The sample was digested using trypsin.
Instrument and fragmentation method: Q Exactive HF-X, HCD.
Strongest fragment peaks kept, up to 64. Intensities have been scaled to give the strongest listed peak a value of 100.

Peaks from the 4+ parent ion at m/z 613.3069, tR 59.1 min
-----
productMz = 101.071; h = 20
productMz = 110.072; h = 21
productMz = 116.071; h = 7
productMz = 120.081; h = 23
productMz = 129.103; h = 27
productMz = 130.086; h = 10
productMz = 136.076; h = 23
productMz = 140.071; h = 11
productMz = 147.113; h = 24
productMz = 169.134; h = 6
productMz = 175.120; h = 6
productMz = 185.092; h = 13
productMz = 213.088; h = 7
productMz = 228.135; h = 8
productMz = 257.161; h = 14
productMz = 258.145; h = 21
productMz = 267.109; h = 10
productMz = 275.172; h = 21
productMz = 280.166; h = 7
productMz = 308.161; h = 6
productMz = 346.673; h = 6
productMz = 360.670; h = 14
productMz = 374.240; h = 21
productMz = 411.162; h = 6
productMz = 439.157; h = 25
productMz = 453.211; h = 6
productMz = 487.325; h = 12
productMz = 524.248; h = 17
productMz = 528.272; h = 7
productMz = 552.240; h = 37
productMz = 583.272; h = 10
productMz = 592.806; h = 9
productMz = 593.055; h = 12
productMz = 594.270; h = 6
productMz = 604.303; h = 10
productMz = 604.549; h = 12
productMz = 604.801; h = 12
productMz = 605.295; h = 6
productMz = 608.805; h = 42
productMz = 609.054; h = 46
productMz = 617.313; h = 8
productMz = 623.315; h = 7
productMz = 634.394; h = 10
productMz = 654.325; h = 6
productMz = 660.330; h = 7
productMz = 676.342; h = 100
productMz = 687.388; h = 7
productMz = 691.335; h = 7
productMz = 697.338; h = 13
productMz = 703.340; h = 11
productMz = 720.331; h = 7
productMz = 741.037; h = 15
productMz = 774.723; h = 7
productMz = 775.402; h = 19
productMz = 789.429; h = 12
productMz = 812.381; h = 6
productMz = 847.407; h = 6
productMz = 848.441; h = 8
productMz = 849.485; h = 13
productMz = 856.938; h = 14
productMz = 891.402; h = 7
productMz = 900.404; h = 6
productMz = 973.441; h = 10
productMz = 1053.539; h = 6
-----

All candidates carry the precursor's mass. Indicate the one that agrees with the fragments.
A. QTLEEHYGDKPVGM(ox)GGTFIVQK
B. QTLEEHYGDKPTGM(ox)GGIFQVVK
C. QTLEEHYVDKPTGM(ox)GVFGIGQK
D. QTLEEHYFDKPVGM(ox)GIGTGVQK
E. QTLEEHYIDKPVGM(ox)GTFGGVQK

A, namely QTLEEHYGDKPVGM(ox)GGTFIVQK. The number of matched b and y ions is 14 for A, 8 for B, 10 for C, 10 for D and 10 for E.

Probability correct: 0.99
Fragment ions:
a1 101.071
imm(H) 110.072
imm(F) 120.081
y1-H2O 129.103
y1-NH3 130.086
imm(Y) 136.076
y1 147.113
b2-NH3 213.088
internal VQ 228.135
y2-H2O 257.161
y2-NH3 258.145
internal EH 267.109
y2 275.172
b6-H2O++ 360.670
y3 374.240
y4 487.325
b5-H2O 583.272
parent-H2O++++ 608.805
parent-NH3++++ 609.054
y17+++ 617.313
y5 634.394
y18+++ 660.330
y19+++ 703.340
b6-H2O 720.331
y20+++ 741.037
y21+++ 774.723
y15++ 775.402
y8 849.485
y16++ 856.938
b17-NH3++ 900.404
b18-H2O++ 973.441
y10 1053.539